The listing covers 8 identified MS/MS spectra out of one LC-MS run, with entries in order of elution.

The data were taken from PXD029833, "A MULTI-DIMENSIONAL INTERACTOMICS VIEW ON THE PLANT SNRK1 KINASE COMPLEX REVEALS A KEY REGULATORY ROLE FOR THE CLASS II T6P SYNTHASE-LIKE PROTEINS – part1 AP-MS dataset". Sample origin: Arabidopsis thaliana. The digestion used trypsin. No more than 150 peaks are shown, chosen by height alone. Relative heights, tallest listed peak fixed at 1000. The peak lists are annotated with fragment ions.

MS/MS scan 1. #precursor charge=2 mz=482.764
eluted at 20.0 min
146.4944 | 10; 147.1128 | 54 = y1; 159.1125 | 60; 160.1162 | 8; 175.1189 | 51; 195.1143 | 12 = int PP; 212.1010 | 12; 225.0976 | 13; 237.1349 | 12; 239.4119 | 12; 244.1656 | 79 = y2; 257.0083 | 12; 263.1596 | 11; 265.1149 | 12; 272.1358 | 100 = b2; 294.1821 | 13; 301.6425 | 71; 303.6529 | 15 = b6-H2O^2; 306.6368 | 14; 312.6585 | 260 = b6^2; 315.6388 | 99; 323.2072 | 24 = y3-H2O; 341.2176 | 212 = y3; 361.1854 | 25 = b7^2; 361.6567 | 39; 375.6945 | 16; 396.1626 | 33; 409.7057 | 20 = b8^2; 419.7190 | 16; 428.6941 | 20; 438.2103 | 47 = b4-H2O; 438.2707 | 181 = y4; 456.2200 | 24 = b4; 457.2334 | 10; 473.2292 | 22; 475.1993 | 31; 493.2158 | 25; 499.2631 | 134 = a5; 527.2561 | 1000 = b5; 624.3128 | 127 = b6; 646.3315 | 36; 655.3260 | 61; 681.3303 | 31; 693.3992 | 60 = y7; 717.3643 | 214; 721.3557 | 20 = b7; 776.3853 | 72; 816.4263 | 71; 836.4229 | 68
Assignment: RDPSAPPPK (almost certain)
Chemical formula: C42H69N13O13 | Share of listed intensity explained: 67% | Bond coverage: 6 of 8

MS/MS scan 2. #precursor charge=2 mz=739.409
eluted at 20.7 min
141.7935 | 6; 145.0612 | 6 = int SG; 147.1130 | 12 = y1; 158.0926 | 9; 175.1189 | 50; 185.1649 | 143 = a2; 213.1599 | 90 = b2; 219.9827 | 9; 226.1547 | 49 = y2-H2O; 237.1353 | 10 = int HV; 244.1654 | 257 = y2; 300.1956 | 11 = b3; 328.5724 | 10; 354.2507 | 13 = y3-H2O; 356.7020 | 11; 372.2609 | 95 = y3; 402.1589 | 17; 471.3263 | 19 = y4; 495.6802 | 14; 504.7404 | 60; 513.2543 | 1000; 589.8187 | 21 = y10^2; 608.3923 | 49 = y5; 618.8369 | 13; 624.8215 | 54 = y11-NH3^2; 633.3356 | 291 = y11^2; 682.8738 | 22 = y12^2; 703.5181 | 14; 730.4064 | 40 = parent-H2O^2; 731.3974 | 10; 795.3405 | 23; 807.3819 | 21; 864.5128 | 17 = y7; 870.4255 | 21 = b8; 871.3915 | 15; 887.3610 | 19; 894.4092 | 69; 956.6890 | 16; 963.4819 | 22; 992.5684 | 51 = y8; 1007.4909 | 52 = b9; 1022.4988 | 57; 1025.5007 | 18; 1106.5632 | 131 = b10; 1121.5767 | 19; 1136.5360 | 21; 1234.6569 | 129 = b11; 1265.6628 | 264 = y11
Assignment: LVSGEQQQHVKPK (almost certain)
Chemical formula: C64H108N20O20 | Share of listed intensity explained: 55% | Bond coverage: 10 of 12

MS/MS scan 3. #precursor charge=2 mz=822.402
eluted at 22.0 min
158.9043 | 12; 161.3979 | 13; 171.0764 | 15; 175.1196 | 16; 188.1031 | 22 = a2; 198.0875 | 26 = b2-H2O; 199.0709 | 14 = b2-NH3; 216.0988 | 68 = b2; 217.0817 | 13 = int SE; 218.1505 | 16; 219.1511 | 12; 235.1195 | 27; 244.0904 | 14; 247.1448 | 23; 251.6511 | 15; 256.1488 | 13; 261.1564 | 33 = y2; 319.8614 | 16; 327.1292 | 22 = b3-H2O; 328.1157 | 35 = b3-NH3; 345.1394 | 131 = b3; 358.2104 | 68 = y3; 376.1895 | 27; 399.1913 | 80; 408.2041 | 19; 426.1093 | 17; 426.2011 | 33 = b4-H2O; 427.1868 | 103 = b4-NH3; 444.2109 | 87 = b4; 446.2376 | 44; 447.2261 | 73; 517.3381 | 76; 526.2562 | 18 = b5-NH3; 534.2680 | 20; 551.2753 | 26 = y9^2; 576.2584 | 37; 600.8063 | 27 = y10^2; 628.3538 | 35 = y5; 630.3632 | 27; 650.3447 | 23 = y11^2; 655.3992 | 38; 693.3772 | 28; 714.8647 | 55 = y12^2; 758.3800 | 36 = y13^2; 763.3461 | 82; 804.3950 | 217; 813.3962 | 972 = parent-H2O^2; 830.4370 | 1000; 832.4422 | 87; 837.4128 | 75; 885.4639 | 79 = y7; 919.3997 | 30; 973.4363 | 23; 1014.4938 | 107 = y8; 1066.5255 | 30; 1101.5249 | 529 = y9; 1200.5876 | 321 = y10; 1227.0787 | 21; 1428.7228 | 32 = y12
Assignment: QSEVVSEEQNRPNK (almost certain)
Chemical formula: C66H110N22O27 | Share of listed intensity explained: 56% | Bond coverage: 10 of 13

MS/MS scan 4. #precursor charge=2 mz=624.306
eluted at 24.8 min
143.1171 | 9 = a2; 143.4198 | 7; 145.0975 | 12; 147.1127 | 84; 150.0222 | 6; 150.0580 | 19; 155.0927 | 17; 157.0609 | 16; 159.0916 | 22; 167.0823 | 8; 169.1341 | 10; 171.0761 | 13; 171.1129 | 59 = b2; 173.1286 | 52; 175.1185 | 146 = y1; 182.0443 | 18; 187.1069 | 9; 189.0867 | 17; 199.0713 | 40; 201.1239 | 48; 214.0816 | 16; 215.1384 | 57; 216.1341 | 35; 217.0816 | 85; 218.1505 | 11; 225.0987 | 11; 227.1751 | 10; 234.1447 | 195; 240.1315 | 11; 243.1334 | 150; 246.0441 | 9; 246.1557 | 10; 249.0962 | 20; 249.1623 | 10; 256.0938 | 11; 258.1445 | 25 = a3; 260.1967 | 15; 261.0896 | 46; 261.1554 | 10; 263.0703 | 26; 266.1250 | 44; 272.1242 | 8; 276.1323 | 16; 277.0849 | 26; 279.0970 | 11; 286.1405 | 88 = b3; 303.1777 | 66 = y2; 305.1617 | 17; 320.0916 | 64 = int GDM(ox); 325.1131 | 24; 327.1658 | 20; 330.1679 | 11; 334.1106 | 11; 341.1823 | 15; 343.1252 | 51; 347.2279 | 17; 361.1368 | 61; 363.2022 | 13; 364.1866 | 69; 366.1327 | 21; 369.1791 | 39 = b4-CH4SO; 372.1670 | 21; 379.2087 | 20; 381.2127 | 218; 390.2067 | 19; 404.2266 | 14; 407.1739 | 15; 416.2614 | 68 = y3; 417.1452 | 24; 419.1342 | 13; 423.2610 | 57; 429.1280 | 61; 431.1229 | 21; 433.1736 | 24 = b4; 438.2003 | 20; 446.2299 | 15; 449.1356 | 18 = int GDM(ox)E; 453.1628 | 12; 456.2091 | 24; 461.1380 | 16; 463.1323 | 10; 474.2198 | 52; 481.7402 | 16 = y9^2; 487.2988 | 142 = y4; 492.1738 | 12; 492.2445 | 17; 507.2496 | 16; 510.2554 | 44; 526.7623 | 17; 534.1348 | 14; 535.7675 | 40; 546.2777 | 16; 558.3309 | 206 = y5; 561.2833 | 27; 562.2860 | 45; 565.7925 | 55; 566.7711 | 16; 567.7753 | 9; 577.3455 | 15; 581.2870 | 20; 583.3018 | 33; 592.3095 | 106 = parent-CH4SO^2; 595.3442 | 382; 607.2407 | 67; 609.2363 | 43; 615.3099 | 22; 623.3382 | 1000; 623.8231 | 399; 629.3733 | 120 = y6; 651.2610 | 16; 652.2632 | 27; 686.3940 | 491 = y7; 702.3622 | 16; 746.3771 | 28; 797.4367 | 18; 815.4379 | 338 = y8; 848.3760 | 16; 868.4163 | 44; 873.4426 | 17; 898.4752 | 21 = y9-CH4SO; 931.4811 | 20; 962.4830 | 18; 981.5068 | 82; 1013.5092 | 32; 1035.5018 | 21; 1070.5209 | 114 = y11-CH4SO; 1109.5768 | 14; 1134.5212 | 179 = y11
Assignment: IGDM(ox)EGAAAIQR (almost certain)
Chemical formula: C50H86N16O19S | Share of listed intensity explained: 32% | Bond coverage: 11 of 11

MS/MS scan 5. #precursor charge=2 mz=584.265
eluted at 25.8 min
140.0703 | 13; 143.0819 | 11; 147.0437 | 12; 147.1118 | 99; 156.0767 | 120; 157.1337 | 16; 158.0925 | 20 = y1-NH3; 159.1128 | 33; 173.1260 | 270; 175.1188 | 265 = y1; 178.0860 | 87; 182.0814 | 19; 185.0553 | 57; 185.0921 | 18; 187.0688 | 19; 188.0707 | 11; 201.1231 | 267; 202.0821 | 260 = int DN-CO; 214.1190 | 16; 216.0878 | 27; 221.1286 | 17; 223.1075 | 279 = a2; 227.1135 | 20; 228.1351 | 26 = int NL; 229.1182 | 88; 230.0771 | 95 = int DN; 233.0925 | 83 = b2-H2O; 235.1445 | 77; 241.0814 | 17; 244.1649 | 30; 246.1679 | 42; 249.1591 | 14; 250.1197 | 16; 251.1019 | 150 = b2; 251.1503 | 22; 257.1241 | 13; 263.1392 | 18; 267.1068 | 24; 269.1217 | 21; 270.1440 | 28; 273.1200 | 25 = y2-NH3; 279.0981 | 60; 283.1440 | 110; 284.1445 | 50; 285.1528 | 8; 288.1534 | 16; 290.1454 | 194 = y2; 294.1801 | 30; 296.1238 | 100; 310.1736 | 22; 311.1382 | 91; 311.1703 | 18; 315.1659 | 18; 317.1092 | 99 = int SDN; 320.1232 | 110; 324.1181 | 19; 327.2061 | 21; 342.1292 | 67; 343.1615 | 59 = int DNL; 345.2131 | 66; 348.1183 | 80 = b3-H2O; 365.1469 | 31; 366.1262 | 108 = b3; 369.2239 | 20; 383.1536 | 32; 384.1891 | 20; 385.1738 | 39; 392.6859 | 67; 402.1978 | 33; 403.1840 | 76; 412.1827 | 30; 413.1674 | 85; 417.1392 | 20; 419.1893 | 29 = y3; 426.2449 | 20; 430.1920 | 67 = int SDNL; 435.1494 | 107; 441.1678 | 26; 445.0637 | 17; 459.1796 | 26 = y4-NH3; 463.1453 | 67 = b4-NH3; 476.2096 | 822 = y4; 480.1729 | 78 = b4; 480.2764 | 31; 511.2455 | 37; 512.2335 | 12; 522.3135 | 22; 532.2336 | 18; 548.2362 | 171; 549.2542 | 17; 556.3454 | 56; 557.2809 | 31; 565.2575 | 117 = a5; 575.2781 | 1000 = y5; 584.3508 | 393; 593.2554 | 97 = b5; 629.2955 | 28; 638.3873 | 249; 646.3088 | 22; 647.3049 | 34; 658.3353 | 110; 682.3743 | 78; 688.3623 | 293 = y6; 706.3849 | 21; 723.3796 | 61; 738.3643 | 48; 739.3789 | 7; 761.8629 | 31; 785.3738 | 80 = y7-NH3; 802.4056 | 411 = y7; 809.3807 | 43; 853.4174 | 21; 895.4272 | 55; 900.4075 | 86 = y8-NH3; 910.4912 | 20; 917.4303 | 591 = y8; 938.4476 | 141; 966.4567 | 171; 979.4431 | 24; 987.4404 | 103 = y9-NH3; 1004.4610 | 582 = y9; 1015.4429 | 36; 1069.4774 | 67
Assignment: YSDNLVGEDR (almost certain)
Chemical formula: C48H74N14O20 | Share of listed intensity explained: 55% | Bond coverage: 9 of 9

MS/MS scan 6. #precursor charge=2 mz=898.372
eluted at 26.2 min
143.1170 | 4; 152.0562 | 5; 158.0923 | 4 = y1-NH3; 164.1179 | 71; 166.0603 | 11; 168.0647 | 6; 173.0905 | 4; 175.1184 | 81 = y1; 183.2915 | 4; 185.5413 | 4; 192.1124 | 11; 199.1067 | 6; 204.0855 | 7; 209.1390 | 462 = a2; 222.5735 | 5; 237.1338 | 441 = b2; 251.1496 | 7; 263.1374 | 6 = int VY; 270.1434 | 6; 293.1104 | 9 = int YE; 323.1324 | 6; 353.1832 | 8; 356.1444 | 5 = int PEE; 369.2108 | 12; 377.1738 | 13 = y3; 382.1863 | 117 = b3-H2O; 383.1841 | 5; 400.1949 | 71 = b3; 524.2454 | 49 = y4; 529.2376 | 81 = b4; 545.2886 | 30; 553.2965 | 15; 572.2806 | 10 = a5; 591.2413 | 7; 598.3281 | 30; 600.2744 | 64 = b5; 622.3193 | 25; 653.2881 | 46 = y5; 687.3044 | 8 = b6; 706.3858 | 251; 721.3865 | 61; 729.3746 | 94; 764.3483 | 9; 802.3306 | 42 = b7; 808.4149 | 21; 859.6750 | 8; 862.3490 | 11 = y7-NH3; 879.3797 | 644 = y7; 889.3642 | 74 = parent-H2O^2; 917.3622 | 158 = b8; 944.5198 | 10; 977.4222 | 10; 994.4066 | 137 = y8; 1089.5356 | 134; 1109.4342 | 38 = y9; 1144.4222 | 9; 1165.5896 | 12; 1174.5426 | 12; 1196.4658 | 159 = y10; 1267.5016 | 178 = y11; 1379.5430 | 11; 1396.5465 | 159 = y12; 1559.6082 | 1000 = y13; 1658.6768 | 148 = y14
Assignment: HVYEASDDPEEFSDR (almost certain)
Chemical formula: C76H106N20O31 | Share of listed intensity explained: 82% | Bond coverage: 12 of 14

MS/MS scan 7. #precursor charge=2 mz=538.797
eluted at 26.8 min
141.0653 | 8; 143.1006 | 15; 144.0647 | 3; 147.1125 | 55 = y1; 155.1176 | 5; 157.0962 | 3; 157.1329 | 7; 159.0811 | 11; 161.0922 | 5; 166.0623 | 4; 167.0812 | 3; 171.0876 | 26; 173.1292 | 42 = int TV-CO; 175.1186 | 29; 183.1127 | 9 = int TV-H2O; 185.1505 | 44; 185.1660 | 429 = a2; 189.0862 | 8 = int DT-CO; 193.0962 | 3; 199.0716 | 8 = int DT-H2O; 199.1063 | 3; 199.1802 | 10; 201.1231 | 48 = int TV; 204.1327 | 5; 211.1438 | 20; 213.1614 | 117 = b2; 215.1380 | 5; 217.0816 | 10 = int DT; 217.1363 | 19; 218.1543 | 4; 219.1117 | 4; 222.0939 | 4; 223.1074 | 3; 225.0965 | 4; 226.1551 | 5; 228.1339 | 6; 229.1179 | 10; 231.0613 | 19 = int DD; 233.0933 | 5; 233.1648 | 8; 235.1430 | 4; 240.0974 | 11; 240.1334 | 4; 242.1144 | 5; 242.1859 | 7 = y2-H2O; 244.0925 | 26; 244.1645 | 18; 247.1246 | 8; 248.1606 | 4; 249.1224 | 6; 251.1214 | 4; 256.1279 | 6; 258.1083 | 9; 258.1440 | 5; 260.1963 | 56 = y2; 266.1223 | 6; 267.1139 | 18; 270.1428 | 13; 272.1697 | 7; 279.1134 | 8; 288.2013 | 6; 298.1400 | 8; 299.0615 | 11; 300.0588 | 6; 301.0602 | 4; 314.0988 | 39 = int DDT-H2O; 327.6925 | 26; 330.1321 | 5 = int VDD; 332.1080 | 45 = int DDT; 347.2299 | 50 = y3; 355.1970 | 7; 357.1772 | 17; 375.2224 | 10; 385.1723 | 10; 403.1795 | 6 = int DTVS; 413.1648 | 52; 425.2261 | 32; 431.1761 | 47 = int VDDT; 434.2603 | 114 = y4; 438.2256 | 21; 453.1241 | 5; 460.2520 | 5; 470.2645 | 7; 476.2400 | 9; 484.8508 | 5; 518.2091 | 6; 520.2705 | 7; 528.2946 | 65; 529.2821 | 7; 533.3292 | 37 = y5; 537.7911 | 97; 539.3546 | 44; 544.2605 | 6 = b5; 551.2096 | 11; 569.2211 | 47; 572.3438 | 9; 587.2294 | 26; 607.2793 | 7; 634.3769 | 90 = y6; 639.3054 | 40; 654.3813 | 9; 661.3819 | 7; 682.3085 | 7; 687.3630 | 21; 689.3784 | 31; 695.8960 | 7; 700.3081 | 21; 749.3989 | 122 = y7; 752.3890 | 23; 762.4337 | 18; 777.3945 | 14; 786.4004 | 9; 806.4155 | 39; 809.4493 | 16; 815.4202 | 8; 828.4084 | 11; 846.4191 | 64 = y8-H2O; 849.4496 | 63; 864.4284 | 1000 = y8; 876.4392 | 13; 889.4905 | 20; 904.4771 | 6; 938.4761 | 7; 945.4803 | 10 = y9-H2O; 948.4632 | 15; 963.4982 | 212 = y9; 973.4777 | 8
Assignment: LVDDTVSSIK (almost certain)
Chemical formula: C46H81N11O18 | Share of listed intensity explained: 65% | Bond coverage: 9 of 9

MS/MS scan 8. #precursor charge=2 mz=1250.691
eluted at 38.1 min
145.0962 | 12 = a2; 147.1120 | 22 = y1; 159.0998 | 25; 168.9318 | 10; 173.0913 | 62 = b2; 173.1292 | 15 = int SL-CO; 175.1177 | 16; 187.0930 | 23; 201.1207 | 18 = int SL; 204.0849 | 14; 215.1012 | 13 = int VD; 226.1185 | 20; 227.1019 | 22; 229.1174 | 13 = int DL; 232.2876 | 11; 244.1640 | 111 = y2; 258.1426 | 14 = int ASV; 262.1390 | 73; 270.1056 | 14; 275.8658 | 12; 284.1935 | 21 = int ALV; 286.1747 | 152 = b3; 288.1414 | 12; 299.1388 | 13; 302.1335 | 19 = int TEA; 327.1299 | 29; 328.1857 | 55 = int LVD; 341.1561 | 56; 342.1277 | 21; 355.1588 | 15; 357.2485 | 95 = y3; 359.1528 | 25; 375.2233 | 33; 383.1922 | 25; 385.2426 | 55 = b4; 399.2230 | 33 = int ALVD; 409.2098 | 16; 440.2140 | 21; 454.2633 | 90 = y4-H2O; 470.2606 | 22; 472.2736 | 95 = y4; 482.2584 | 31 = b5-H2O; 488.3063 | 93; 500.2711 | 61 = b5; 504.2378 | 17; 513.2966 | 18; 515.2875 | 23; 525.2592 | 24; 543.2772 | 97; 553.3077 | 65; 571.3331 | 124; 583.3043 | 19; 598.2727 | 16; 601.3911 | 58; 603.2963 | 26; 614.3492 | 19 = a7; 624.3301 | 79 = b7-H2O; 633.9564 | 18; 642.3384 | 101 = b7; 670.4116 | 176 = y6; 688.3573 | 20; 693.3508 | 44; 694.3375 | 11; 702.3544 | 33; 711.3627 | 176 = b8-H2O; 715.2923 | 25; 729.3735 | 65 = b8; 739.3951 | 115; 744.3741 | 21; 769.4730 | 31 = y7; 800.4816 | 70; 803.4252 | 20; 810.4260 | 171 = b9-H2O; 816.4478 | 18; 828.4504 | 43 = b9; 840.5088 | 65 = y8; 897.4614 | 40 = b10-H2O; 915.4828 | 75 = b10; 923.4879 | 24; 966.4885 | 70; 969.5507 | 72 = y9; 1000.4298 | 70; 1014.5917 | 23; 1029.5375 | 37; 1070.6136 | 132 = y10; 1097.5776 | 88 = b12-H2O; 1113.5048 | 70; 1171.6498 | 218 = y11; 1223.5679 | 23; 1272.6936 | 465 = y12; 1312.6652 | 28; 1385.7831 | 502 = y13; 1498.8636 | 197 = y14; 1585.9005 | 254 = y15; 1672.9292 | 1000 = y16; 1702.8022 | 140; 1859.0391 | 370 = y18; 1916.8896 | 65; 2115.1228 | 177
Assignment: TALVDAASVSSLLTTTEAVVVDLPK (almost certain)
Chemical formula: C110H190N26O39 | Share of listed intensity explained: 71% | Bond coverage: 21 of 24